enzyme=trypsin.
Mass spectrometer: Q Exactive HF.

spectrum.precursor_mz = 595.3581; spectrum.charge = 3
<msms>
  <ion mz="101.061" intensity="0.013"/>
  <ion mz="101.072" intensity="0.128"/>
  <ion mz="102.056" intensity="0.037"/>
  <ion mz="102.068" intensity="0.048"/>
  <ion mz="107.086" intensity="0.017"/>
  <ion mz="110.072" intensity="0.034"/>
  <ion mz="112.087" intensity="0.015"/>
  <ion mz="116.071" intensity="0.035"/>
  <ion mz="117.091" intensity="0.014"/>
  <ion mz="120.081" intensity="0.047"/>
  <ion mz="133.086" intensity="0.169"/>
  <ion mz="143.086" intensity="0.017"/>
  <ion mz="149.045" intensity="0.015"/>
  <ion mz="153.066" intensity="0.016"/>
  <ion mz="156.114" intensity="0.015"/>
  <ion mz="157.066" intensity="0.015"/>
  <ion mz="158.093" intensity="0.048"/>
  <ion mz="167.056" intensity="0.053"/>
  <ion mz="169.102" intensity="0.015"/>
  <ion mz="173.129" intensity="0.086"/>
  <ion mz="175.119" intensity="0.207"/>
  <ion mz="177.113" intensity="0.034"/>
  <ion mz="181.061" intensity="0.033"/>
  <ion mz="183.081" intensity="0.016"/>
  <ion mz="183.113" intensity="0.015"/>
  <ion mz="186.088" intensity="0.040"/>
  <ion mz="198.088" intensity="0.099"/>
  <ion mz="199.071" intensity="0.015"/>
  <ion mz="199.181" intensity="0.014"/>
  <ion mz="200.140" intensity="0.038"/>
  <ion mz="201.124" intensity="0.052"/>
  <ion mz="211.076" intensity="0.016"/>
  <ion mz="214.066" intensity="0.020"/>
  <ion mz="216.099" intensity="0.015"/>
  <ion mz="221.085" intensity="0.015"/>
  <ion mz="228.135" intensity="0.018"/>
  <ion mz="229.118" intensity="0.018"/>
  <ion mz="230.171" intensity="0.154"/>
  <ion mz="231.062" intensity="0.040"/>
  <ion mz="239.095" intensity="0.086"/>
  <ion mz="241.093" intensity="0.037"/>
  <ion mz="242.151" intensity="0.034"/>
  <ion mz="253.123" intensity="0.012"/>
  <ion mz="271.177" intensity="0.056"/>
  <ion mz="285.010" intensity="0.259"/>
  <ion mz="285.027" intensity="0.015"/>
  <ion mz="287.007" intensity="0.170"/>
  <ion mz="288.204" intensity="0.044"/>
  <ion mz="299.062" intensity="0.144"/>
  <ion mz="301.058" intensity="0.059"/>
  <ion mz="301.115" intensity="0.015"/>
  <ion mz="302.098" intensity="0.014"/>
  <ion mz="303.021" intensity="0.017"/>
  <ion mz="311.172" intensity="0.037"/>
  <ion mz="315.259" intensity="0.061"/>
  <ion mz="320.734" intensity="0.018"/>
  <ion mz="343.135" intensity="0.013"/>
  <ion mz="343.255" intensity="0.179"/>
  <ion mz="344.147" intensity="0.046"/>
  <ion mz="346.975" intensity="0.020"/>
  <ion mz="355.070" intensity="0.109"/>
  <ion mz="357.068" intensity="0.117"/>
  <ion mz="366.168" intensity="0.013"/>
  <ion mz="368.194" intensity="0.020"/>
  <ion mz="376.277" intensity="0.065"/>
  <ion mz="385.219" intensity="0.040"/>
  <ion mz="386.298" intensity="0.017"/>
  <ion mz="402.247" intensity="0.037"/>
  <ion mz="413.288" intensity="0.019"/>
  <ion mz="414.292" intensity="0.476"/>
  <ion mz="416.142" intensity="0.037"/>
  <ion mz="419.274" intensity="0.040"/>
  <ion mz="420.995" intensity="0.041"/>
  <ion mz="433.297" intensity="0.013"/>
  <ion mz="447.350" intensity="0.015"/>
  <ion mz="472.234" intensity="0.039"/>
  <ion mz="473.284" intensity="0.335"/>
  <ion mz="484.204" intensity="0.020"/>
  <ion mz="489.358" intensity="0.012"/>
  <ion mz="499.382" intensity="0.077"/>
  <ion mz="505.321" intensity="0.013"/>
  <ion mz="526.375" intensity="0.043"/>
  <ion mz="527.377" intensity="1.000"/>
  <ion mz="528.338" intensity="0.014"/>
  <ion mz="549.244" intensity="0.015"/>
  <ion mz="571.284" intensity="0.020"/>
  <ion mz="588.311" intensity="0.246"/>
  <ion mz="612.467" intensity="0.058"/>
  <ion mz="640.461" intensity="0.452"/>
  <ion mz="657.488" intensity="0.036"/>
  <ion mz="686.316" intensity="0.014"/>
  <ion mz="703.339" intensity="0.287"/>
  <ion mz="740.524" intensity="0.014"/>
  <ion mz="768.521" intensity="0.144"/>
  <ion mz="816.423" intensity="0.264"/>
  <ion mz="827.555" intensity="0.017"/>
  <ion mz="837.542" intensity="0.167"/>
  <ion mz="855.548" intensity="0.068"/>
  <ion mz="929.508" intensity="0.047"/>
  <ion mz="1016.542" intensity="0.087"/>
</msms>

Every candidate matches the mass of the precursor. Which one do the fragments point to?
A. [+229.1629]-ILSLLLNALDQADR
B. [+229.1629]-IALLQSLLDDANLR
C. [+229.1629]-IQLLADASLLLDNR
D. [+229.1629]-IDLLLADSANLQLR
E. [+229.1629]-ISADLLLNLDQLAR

Answer: B, [+229.1629]-IALLQSLLDDANLR.

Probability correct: 0.99
Peaks accounted for:
- y1, 175.119
- y2, 288.204
- y3, 402.247
- y4, 473.284
- y5, 588.311
- y6, 703.339
- y7, 816.423
- y8, 929.508
- y9, 1016.542
- b1, 343.255
- b2, 414.292
- b3, 527.377
- b4, 640.461
- b5, 768.521
- b6, 855.548
- y1-NH3, 158.093
- y2-NH3, 271.177
- y3-NH3, 385.219
- y5-NH3, 571.284
- y6-NH3, 686.316
- b6-H2O, 837.542
- a1, 315.259
- a2, 386.298
- a3, 499.382
- a4, 612.467
- a5, 740.524
- a6, 827.555
- internal SL-CO, 173.129
- internal SL-H2O, 183.113
- internal AN, 186.088
- internal QS-H2O, 198.088
- internal NL-CO, 200.140
- internal SL, 201.124
- internal QS, 216.099
- internal NL, 228.135
- internal LD, 229.118
- internal DD, 231.062
- internal LQ, 242.151
- internal DAN, 301.115
- internal DDA, 302.098
- internal LDD, 344.147
- internal DDAN, 416.142
- Q immonium, 101.072
- R-NH3 immonium, 112.087
- tag ion, 230.171